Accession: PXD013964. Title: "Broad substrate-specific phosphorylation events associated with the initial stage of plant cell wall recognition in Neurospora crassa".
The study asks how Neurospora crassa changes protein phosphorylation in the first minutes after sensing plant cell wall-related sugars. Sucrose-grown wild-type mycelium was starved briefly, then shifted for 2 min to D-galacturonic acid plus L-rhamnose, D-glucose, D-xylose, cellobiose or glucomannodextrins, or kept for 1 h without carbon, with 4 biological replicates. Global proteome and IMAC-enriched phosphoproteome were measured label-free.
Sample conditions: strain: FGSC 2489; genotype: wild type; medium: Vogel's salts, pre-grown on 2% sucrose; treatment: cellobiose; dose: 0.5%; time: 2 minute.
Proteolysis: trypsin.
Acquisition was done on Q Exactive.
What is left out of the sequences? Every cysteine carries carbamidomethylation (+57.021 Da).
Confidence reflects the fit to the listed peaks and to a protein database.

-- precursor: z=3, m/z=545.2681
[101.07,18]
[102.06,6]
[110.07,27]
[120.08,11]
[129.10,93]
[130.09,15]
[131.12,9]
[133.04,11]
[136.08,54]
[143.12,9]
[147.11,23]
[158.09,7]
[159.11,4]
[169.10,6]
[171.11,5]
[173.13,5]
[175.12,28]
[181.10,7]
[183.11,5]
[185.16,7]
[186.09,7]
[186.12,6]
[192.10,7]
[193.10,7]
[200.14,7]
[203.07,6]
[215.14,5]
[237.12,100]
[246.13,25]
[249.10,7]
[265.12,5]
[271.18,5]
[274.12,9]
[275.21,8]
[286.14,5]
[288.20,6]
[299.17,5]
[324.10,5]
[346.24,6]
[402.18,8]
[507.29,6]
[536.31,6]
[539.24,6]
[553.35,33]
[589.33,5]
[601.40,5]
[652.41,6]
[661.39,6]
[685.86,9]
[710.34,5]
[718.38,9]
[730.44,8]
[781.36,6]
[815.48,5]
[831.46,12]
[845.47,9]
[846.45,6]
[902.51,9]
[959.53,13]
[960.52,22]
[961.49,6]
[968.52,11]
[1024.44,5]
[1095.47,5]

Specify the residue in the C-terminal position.
K = lysine.

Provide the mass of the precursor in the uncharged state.
1632.782 Da, from (m/z − 1.00728) × 3.

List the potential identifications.
TYCLQHLENEAKK
Match confidence: 90%

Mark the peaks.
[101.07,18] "imm(Q)"
[102.06,6] "imm(E)"
[110.07,27] "imm(H)"
[120.08,11] "none"
[129.10,93] "y1-H2O"
[130.09,15] "y1-NH3"
[131.12,9] "none"
[133.04,11] "imm(C(cam))"
[136.08,54] "imm(Y)"
[143.12,9] "none"
[147.11,23] "y1"
[158.09,7] "none"
[159.11,4] "none"
[169.10,6] "none"
[171.11,5] "none"
[173.13,5] "none"
[175.12,28] "none"
[181.10,7] "none"
[183.11,5] "none"
[185.16,7] "none"
[186.09,7] "none"
[186.12,6] "none"
[192.10,7] "none"
[193.10,7] "none"
[200.14,7] "none"
[203.07,6] "none"
[215.14,5] "none"
[237.12,100] "a2"
[246.13,25] "none"
[249.10,7] "none"
[265.12,5] "b2"
[271.18,5] "none"
[274.12,9] "none"
[275.21,8] "y2"
[286.14,5] "none"
[288.20,6] "none"
[299.17,5] "none"
[324.10,5] "none"
[346.24,6] "y3"
[402.18,8] "b6++"
[507.29,6] "none"
[536.31,6] "none"
[539.24,6] "internal CLQH"
[553.35,33] "none"
[589.33,5] "y5"
[601.40,5] "none"
[652.41,6] "none"
[661.39,6] "none"
[685.86,9] "none"
[710.34,5] "none"
[718.38,9] "none"
[730.44,8] "none"
[781.36,6] "none"
[815.48,5] "none"
[831.46,12] "y7"
[845.47,9] "none"
[846.45,6] "none"
[902.51,9] "none"
[959.53,13] "none"
[960.52,22] "none"
[961.49,6] "none"
[968.52,11] "y8"
[1024.44,5] "none"
[1095.47,5] "none"

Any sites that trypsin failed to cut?
1, namely after K12.

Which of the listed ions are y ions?
y1, y2, y3, y5, y7 and y8.